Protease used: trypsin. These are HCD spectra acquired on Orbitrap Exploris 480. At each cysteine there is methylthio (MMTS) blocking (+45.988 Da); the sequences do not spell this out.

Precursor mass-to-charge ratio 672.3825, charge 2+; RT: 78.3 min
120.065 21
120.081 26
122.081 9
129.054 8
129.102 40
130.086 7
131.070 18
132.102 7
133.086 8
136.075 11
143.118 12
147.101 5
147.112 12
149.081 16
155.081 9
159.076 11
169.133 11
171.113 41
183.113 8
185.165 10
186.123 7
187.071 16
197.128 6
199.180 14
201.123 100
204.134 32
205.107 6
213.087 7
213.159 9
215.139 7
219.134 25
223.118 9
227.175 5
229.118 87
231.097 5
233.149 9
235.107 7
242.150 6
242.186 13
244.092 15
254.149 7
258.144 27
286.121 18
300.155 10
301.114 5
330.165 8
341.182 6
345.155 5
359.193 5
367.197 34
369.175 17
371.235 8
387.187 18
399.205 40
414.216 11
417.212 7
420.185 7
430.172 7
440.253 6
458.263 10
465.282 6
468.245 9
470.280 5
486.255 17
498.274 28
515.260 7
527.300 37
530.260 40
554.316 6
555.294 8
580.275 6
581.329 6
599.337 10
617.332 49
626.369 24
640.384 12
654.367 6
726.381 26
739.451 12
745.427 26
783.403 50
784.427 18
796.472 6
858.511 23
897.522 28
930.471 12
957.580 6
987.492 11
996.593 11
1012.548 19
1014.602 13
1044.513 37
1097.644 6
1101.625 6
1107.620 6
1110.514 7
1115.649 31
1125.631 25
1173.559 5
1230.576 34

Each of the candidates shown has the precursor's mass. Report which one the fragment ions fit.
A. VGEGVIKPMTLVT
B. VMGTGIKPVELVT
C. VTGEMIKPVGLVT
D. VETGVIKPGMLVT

VETGVIKPGMLVT, labeled D. b and y ions that find a matching peak: 4 for A, 5 for B, 8 for C and 15 for D.

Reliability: secure, 99%
Annotated peaks: 120.07 = y1+, 201.12 = a2+, 219.13 = y2+, 229.12 = b2+, 258.14 = TGV internal, 286.12 = PGM internal, 330.17 = b3+, 359.19 = a4+, 369.18 = b4-H2O+, 387.19 = b4+, 399.21 = PGML internal, 414.22 = KPGM internal, 458.26 = a5+, 468.25 = b5-H2O+, 486.26 = b5+, 498.27 = PGMLV internal, 554.32 = b11-H2O++, 581.33 = b6-H2O+, 599.34 = b6+, 617.33 = y6+, 745.43 = y7+, 858.51 = y8+, 957.58 = y9+, 996.59 = y10-H2O+, 1012.55 = b10+, 1014.60 = y10+, 1097.64 = y11-H2O+, 1107.62 = b11-H2O+, 1115.65 = y11+, 1125.63 = b11+